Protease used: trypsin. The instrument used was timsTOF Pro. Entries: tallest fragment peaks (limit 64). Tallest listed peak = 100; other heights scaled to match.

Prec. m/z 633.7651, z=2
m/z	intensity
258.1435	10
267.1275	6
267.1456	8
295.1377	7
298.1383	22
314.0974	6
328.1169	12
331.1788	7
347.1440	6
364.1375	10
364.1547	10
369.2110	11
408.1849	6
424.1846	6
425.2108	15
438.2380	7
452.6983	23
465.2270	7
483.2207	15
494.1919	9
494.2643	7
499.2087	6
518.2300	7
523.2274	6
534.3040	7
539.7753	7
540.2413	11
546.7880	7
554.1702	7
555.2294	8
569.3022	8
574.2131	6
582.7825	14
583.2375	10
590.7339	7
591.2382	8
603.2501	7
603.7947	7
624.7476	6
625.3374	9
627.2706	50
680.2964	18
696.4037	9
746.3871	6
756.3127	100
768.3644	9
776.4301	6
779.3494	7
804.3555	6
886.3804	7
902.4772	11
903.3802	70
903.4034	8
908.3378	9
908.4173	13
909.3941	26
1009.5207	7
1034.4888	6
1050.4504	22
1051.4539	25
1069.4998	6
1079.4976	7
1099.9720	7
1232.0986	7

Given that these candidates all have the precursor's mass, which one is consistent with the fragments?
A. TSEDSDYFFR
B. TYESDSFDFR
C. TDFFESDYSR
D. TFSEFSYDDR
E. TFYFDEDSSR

TDFFESDYSR, option C. The counts of b and y ions that match are 1 for A, 1 for B, 8 for C, 1 for D and 1 for E.

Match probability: 0.99
Fragment assignments: 756.31 = y6, 903.38 = y7, 627.27 = y5, 1051.45 = y8 isotope, 1050.45 = y8, 425.21 = y3, 540.24 = y4, 583.24 = y9++, 364.15 = b3, 424.18 = int. FFE, 408.18 = y3-NH3